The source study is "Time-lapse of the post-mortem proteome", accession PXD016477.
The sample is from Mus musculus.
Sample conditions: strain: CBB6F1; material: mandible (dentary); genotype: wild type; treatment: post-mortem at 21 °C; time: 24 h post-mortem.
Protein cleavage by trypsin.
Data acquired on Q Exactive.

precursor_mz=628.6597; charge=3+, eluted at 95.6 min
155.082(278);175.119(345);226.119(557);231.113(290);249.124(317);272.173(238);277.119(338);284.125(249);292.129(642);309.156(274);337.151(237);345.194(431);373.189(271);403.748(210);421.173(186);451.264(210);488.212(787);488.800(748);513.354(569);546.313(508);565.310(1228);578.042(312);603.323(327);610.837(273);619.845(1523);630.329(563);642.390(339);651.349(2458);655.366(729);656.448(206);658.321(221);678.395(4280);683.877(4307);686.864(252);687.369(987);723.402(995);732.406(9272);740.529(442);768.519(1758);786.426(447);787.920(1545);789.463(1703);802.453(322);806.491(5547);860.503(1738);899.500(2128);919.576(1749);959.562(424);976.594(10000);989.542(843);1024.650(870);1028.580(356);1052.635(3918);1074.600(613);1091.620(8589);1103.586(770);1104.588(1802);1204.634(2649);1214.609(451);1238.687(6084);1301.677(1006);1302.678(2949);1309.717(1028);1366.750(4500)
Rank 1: SGFEPGAFDGLKLNYLR (firm)
PTMs: none
Elemental formula: C87H130N22O25
Theoretical neutral mass: 1882.9577 Da
Matched intensity: 70%
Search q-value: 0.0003
Protein match: Biglycan (Bgn, P28653)
Protein positions: 199-215
Taxon: Mus musculus
Measured neutral mass: 1882.957 Da
Peak annotations:
- 155.082: PG internal
- 175.119: y1
- 226.119: PGA internal
- 249.124: FE-28 internal
- 277.119: FE internal
- 284.125: EPG internal
- 292.129: b3
- 373.189: PGAF internal
- 403.748: y6^2
- 421.173: b4
- 451.264: y3
- 488.212: PGAFD internal
- 488.800: y8^2
- 546.313: y9^2
- 565.310: y4
- 610.837: y10-18^2
- 619.845: y10^2
- 655.366: y11^2
- 678.395: y5
- 683.877: y12^2
- 723.402: y13-18^2
- 732.406: y13^2
- 787.920: y14-18^2
- 789.463: y6-17
- 806.491: y6
- 919.576: y7
- 959.562: y8-17
- 976.594: y8
- 1074.600: y9-17
- 1091.620: y9
- 1238.687: y10
- 1309.717: y11
- 1366.750: y12